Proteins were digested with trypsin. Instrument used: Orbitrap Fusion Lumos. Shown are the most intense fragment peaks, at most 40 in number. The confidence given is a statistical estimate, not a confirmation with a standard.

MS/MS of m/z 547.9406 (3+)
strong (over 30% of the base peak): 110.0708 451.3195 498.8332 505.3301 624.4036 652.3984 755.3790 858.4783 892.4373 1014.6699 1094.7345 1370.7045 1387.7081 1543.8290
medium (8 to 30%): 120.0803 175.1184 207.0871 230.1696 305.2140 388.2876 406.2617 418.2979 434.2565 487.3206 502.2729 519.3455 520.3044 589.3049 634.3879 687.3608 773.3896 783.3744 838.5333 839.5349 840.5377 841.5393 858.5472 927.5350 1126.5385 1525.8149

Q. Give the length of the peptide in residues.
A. The peptide is 11 residues long.

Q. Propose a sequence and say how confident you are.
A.
* [TMTpro]-LSFHS[Phospho]PSAQQR: confident

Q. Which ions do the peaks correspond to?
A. H immonium 110.0708 | b3 652.3984 | y8-H3PO4 892.4373 | b2 505.3301 | b5-H3PO4 858.4783 | y7-H3PO4 755.3790 | a3 624.4036 | y10-H3PO4 1126.5385 | b1 418.2979 | tag ion 305.2140 | y1 175.1184 | y5 589.3049 | b3-H2O 634.3879 | y4 502.2729 | b2-H2O 487.3206 | F immonium 120.0803

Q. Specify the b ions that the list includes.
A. b1, b2 and b3.

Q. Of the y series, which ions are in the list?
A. y1, y4 and y5.

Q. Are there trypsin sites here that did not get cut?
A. Missed sites: 0.

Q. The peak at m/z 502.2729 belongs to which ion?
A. Peak m/z 502.2729 -> y4: the last 4 residues (AQQR), charge 1+.